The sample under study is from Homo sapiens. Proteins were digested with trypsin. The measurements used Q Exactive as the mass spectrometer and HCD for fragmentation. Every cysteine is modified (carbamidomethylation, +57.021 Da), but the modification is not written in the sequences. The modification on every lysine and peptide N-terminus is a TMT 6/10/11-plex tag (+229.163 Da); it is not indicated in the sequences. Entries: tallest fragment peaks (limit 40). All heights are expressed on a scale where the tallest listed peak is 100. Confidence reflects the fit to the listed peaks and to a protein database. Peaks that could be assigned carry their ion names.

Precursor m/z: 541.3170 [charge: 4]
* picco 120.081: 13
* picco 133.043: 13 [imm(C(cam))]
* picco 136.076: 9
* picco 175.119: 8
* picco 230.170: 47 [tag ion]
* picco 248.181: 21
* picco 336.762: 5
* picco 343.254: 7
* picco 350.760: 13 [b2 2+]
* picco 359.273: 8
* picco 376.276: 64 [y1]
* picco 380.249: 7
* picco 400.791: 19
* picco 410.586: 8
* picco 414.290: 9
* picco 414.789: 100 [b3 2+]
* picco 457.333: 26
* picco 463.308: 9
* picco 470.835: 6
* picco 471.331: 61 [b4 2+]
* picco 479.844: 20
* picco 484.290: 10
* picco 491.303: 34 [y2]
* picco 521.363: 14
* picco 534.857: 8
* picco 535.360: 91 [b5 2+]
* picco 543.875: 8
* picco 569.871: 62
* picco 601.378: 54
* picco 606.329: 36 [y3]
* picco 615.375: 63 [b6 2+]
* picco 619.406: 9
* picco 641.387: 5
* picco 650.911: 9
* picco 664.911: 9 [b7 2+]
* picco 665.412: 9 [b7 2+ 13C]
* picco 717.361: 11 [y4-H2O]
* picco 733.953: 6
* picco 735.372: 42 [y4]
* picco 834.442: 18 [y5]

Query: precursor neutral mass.
2161.239 Da; that is (m/z − 1.00728) times 4.

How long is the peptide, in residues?
Number of residues: 12.

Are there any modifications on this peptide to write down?
Nope.

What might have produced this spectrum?
KLQIQCVVEDDK
Match probability: 99%

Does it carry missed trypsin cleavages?
Yes: after K1 (1 in all).

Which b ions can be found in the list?
b2, b3, b4, b5, b6 and b7.

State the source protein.
Elongation factor 1-delta (EEF1D, P29692), residues 242 to 253 (shared; other genes: 1).